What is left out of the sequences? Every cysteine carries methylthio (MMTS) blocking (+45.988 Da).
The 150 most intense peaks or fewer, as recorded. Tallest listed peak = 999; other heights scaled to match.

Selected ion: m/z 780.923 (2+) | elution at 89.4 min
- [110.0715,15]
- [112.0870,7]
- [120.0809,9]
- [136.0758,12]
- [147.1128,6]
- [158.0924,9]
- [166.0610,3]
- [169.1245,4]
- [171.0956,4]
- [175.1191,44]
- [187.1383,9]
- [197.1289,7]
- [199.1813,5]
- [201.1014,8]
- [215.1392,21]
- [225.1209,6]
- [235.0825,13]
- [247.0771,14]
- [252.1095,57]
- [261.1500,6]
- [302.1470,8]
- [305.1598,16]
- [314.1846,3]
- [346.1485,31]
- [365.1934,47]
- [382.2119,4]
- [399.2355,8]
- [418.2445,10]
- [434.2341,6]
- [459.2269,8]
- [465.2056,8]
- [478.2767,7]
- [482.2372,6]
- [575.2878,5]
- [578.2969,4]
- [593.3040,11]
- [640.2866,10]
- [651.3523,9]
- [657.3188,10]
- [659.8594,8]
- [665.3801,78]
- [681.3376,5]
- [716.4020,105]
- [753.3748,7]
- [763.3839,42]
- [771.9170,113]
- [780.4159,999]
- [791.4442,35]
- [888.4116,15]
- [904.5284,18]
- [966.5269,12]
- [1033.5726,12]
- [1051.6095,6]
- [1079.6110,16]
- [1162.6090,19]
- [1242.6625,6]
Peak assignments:
112.0870 → immonium R-NH3
136.0758 → immonium Y
158.0924 → y1-NH3
175.1191 → y1
197.1289 → PV internal
215.1392 → a2
225.1209 → b2-H2O
302.1470 → y3-NH3
382.2119 → b3-NH3
399.2355 → b3
434.2341 → b7++
465.2056 → y4-NH3
482.2372 → y4
578.2969 → y5-NH3
640.2866 → b5-NH3
651.3523 → y11-NH3++
657.3188 → b5
659.8594 → y11++
716.4020 → y12++
753.3748 → b6-NH3
771.9170 → precursor-H2O++
791.4442 → y7
904.5284 → y8
966.5269 → b8
1033.5726 → y9
1051.6095 → a9
1079.6110 → b9
1162.6090 → y10
1242.6625 → b10
Candidate peptides: {"ELREELPVLYGSR": 0.99}
Modified residues: none | Calculated mass: 1559.8308 Da | Protein: Bridging integrator 2 (BIN2, Q5ZKL7) | Species: Gallus gallus | Precursor neutral mass: 1559.831 Da | Residues whose order the peaks leave open: G11-S12

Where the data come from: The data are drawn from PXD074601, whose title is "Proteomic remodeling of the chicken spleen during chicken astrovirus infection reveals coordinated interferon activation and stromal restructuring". The sample was taken from Gallus gallus. Conditions of this sample: strain: specific-pathogen-free White Leghorn; material: spleen; time: 4 days post-infection. Digestion of the proteins employed trypsin. Instrument | Q Exactive.